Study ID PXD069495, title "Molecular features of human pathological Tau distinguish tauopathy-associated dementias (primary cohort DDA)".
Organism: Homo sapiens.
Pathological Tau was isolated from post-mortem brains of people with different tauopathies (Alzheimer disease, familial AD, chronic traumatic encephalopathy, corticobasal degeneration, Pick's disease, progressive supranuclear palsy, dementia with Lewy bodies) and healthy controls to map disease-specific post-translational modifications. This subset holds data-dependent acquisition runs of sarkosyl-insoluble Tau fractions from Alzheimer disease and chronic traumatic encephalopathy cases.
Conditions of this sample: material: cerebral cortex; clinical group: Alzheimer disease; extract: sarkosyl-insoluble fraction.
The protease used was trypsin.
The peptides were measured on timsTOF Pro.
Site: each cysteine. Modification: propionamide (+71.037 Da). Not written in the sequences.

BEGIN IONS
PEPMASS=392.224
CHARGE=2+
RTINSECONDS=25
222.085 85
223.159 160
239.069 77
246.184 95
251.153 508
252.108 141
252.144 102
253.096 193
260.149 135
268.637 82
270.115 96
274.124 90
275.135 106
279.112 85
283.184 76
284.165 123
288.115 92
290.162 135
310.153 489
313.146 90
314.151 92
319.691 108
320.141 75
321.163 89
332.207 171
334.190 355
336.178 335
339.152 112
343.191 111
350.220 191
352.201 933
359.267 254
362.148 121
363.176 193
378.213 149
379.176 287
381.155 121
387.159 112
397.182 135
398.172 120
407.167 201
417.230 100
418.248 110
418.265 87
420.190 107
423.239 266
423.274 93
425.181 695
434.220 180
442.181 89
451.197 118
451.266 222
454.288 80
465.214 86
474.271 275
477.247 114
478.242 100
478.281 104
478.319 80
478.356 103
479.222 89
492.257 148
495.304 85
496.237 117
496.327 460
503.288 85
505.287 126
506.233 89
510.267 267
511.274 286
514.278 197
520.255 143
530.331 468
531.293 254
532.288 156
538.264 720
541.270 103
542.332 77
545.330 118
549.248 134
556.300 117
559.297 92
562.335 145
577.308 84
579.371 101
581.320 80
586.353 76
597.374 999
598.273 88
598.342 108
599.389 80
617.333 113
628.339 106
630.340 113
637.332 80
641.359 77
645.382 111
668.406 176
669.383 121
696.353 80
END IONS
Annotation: 246.184: y2, 310.153: ATH internal, 334.190: THL-H2O internal, 350.220: HLV internal, 352.201: THL internal, 359.267: y3, 397.182: a4, 407.167: b4-H2O, 423.239: ATHL internal, 425.181: b4, 451.266: THLV internal, 478.319: y4-H2O, 496.327: y4, 510.267: a5, 520.255: b5-H2O, 538.264: b5, 597.374: y5, 637.332: b6, 668.406: y6
Best match: DATHLVK (0.99)
Mods: none; Cleavages seen: 6 of 6; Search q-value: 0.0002; Precursor neutral mass: 782.433 Da; Peptide ends: one end was not made by the enzyme